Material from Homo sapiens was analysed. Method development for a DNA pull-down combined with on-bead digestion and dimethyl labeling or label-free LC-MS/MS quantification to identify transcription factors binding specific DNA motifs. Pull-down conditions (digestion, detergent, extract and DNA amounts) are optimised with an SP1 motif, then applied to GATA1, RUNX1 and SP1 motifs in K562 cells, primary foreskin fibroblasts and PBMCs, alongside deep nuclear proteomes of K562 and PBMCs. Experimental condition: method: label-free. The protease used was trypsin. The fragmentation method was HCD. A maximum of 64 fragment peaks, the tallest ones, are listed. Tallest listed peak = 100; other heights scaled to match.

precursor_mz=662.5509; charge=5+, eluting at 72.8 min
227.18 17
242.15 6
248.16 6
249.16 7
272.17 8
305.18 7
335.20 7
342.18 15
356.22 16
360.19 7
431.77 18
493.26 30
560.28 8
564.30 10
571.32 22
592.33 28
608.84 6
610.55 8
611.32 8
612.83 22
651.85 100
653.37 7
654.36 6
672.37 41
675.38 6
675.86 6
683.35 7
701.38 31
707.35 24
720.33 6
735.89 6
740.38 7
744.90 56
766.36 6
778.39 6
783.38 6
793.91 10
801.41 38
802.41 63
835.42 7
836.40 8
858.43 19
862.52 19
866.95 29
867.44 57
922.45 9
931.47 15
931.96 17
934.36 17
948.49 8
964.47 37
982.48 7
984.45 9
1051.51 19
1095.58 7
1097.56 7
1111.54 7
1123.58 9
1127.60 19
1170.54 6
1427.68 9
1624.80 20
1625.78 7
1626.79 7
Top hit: LIELIHGKDTVEVEEDSVSRPQLESLSGTK (90%)
Modified residues: none; Formula: C142H238N38O52; Mass error: +1.0 ppm; Source protein: Probable helicase senataxin (SETX, Q7Z333); Position in protein: 1519-1548; Protein's organism: Homo sapiens; Residues the ladder does not order: L4-V13, S19-E24, S25-S27, T29-K30
Assigned peaks:
227.18 17 b2
242.15 6 none
248.16 6 y2
249.16 7 none
272.17 8 none
305.18 7 y3
335.20 7 none
342.18 15 none
356.22 16 b3
360.19 7 none
431.77 18 none
493.26 30 none
560.28 8 none
564.30 10 none
571.32 22 none
592.33 28 y6
608.84 6 none
610.55 8 none
611.32 8 none
612.83 22 none
651.85 100 y12²⁺
653.37 7 none
654.36 6 none
672.37 41 none
675.38 6 none
675.86 6 none
683.35 7 none
701.38 31 y13²⁺
707.35 24 none
720.33 6 none
735.89 6 y14-H2O²⁺
740.38 7 none
744.90 56 y14²⁺
766.36 6 none
778.39 6 none
783.38 6 none
793.91 10 y15-NH3²⁺
801.41 38 none
802.41 63 y15²⁺
835.42 7 none
836.40 8 none
858.43 19 y16-NH3²⁺
862.52 19 none
866.95 29 y16²⁺
867.44 57 none
922.45 9 y17-H2O²⁺
931.47 15 y17²⁺
931.96 17 none
934.36 17 none
948.49 8 none
964.47 37 none
982.48 7 none
984.45 9 none
1051.51 19 none
1095.58 7 none
1097.56 7 none
1111.54 7 none
1123.58 9 none
1127.60 19 none
1170.54 6 none
1427.68 9 none
1624.80 20 none
1625.78 7 none
1626.79 7 none